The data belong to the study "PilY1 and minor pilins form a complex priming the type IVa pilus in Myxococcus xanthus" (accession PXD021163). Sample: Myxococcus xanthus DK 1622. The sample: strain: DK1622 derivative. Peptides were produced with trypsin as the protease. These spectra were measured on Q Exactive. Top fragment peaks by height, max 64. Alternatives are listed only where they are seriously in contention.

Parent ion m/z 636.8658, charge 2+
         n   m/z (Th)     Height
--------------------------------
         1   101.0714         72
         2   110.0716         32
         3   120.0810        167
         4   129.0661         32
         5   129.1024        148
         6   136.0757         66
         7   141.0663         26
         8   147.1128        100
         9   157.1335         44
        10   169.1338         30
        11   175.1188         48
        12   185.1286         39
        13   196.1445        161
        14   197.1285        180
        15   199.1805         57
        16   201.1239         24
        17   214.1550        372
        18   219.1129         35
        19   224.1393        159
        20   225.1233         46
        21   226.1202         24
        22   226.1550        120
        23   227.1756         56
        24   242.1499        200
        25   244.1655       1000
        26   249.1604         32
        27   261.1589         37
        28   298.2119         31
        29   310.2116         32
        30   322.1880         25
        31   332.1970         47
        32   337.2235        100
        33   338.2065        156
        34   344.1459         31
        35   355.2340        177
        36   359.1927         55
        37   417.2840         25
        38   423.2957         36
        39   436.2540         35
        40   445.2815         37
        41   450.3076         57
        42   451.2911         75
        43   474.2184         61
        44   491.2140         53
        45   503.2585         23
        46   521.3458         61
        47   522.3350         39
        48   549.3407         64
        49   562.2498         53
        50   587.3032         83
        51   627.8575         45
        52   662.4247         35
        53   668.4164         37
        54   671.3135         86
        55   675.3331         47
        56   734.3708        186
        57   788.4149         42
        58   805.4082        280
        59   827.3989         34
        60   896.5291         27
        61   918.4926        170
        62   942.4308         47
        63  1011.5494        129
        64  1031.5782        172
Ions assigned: 147.1128: y1, 244.1655: y2, 359.1927: y3, 474.2184: y4, 587.3032: y5, 734.3708: y6, 805.4082: y7, 918.4926: y8, 1031.5782: y9, 242.1499: b2, 355.2340: b3, 129.1024: y1-H2O, 226.1550: y2-H2O, 224.1393: b2-H2O, 225.1233: b2-NH3, 337.2235: b3-H2O, 338.2065: b3-NH3, 450.3076: b4-H2O, 451.2911: b4-NH3, 521.3458: b5-H2O, 668.4164: b6-H2O, 896.5291: b8-H2O, 1011.5494: b9-H2O, 101.0714: a1, 214.1550: a2, 627.8575: p-H2O^2, 157.1335: int(LA-CO), 185.1286: int(LA), 199.1805: int(LL-CO), 219.1129: int(AF), 227.1756: int(LL), 261.1589: int(FL), 298.2119: int(LLA), 332.1970: int(LAF), 344.1459: int(LDD), 445.2815: int(LLAF), 491.2140: int(FLDD), 120.0810: F immonium
Best candidate: QLLLAFLDDPK
Probability correct: 99%
Modifications: none; Share of listed intensity explained: 79%; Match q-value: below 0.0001; Protein match: OB-fold nucleic acid binding domain protein (MXAN_2808, Q1D8J8); Organism: Myxococcus xanthus; Precursor neutral mass: 1271.717 Da; Stretches of unproven order: Q1-L2